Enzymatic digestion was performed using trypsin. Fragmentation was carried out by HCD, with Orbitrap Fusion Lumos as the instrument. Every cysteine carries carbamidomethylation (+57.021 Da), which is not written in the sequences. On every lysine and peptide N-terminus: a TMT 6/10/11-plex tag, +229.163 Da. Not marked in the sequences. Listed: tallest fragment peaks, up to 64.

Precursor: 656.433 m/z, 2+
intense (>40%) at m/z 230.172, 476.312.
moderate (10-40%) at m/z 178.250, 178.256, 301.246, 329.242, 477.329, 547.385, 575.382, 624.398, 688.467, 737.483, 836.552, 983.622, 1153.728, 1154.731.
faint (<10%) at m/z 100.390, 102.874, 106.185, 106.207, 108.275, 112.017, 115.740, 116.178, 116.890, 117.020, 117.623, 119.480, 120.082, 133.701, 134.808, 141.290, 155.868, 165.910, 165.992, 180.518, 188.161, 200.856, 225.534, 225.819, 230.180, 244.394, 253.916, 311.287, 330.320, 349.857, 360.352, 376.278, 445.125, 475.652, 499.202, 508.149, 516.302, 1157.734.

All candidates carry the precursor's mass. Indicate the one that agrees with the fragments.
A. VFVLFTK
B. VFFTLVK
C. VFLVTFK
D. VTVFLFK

A, that is, VFVLFTK. Match counts for b and y ions: 10 for A, 5 for B, 7 for C and 3 for D.

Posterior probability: 0.99
Interpreted peaks: 230.17 whole tag | 476.31 b2 | 575.38 b3 | 301.25 a1 | 624.40 y3 | 329.24 b1 | 983.62 y6 | 737.48 y4 | 688.47 b4 | 477.33 y2 | 836.55 y5 | 547.39 a3 | 376.28 y1 | 120.08 F immonium